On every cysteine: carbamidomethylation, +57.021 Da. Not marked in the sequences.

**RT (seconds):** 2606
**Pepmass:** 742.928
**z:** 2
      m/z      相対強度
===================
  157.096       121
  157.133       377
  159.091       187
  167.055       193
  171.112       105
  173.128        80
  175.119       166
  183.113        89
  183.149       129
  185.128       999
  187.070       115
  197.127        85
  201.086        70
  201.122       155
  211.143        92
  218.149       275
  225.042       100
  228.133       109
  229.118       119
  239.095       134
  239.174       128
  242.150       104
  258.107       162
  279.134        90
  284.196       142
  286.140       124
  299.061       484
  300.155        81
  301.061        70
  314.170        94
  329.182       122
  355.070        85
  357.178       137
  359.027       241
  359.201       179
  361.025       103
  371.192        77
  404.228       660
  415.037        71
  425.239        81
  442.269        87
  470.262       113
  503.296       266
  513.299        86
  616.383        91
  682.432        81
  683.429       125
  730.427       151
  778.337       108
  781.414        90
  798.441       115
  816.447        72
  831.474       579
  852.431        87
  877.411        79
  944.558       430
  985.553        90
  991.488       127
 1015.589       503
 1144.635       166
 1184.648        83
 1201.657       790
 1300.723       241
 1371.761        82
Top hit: LAVGEALTNLVWAK (99%)
Matched intensity: 65%; Cleavages seen: 12 of 13; Order taken from the database: A13-K14
Labelled peaks:
- 157.096: int(VG)
- 157.133: a2
- 159.091: immonium W
- 171.112: int(AV)
- 185.128: b2
- 187.070: int(GE)
- 201.086: int(EA)
- 201.122: y2-17
- 218.149: y2
- 228.133: int(NL)
- 258.107: int(GEA)
- 284.196: b3
- 286.140: int(VGE)
- 314.170: int(EAL)
- 329.182: int(LTN)
- 357.178: int(AVGE)
- 371.192: int(GEAL)
- 404.228: y3
- 442.269: a5
- 470.262: b5
- 503.296: y4
- 616.383: y5
- 730.427: y6
- 831.474: y7
- 944.558: y8
- 1015.589: y9
- 1144.635: y10
- 1201.657: y11
- 1300.723: y12
- 1371.761: y13

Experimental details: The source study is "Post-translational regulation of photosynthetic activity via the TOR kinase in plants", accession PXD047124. This one is from Nicotiana benthamiana. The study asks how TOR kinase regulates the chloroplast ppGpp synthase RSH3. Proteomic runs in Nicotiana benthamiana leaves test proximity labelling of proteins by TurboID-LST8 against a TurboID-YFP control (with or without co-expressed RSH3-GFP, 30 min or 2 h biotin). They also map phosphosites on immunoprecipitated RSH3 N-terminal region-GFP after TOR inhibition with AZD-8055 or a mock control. Cleaved with trypsin. The mass spectrometer used was Q Exactive, with HCD as the fragmentation method.